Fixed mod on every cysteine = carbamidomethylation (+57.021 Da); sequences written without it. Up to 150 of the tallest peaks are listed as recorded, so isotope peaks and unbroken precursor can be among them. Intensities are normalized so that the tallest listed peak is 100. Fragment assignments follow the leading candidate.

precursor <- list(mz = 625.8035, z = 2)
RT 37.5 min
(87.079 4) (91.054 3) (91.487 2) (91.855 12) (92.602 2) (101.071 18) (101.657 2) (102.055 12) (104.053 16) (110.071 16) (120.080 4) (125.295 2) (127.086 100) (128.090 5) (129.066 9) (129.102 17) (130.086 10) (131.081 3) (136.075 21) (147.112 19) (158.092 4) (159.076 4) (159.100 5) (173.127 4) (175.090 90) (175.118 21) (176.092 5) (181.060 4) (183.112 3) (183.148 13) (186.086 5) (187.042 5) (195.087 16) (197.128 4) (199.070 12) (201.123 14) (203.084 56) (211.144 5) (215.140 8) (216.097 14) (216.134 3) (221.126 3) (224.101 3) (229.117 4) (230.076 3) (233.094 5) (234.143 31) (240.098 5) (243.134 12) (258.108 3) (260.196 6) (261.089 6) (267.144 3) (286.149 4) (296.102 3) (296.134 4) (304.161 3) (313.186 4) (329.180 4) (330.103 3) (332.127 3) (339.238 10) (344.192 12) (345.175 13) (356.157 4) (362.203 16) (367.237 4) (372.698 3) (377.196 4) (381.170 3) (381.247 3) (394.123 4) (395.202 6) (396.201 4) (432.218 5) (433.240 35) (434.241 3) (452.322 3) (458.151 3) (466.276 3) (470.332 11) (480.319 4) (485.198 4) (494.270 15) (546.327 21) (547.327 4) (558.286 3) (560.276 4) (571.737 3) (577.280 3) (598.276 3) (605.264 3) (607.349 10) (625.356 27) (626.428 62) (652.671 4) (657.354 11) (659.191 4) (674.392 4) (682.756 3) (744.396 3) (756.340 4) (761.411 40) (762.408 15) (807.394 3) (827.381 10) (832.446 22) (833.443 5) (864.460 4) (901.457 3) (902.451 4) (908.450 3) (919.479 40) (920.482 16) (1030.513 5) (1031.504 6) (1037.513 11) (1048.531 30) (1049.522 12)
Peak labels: 147.112 y1 +K | 234.143 y2 +S | 362.203 y3 +Q | 433.240 y4 +A | 546.327 y5 +L | 674.392 y6 +Q | 761.411 y7 +S | 832.446 y8 +A | 919.479 y9 +S | 1048.531 y10 +E | 203.084 b2 +AM | 332.127 b3 +E | 129.102 y1-H2O | 130.086 y1-NH3 | 216.134 y2-H2O | 344.192 y3-H2O | 345.175 y3-NH3 | 657.354 y6-NH3 | 329.180 y6-NH3(2+) | 744.396 y7-NH3 | 372.698 y7-NH3(2+) | 901.457 y9-H2O | 902.451 y9-NH3 | 1030.513 y10-H2O | 1031.504 y10-NH3 | 175.090 a2 | 131.081 int. SA-CO | 159.076 int. SA | 216.097 int. SQ | 233.094 int. ME-CO | 261.089 int. ME | 313.186 int. QLA | 101.071 immonium Q | 102.055 immonium E | 104.053 immonium M | 176.092 a2+i | 434.241 y4+i | 547.327 y5+i | 833.443 y8+i | 920.482 y9+i
Sequence: AMESASQLAQSK - secure
Mods: none; Theoretical neutral mass: 1249.5973 Da; Explained intensity: 49%; Cleavages seen: 10 of 11; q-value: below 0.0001; Protein match: Sorting assembly machinery 37 kDa subunit (SAM37, P50110); Protein's organism: Saccharomyces cerevisiae

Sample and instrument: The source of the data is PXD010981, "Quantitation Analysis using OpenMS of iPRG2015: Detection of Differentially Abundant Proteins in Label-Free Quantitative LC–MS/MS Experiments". The sample originates from Saccharomyces cerevisiae. Recorded for this sample: strain: S288c (ATCC 204508); material: tryptic digest of whole cells with spiked-in protein digests; spike-in mixture: sample 1. The enzyme used for digestion was trypsin. Instrument: Q Exactive, HCD.